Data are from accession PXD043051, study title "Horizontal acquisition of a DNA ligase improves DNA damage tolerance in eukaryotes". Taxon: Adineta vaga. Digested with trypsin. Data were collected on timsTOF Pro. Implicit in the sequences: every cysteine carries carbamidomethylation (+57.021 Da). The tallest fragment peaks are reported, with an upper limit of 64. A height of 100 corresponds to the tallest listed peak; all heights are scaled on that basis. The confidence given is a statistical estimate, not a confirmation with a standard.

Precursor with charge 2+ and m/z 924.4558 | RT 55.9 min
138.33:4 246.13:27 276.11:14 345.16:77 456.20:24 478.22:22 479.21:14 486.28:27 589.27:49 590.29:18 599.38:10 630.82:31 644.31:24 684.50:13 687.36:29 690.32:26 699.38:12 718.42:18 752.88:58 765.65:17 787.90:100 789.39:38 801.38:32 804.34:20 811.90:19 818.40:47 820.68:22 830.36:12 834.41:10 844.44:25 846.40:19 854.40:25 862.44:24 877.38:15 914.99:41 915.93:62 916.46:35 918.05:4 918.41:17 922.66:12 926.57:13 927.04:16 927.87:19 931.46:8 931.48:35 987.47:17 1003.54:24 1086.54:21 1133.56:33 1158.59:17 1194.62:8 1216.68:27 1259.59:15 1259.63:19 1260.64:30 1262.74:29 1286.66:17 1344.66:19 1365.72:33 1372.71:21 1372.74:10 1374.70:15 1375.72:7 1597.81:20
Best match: CLAMIQEAIKQEEER
Reliability: 65%
Runners-up: CIAMIQEAIKQEEER, 35%
Ions assigned for the leading candidate: 246.13: a2, 345.16: b3, 690.32: y5, 787.90: y13²⁺, 801.38: y6-NH3, 818.40: y6, 844.44: y14²⁺, 846.40: b7, 915.93: precursor-NH3²⁺, 931.48: y7, 1158.59: b10, 1259.63: y10, 1286.66: b11, 1372.71: y11